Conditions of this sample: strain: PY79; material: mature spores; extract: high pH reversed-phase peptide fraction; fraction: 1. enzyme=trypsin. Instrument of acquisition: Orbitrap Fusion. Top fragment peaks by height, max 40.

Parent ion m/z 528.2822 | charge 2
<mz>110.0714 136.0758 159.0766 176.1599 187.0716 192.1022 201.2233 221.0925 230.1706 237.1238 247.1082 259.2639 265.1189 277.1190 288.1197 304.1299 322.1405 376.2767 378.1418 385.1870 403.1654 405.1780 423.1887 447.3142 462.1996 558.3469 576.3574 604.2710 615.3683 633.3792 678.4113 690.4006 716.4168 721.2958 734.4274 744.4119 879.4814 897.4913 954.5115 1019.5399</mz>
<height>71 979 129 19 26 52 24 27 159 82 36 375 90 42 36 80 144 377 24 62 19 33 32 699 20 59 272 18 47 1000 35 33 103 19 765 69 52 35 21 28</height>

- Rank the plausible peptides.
  TGYTGEAK[+229.1629]
Chance of being right: 99%
Not ruled out: none found

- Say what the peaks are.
  136.0758 = Y immonium, 159.0766 = b2, 187.0716 = GE internal, 221.0925 = GY internal, 230.1706 = intact tag, 237.1238 = YT-CO internal, 247.1082 = YT-H2O internal, 265.1189 = YT internal, 288.1197 = TGE internal, 304.1299 = b3-H2O, 322.1405 = b3, 376.2767 = y1, 405.1780 = b4-H2O, 423.1887 = b4, 447.3142 = y2, 462.1996 = b5-H2O, 558.3469 = y3-H2O, 576.3574 = y3, 615.3683 = y4-H2O, 633.3792 = y4, 716.4168 = y5-H2O, 734.4274 = y5, 879.4814 = y6-H2O, 897.4913 = y6, 954.5115 = y7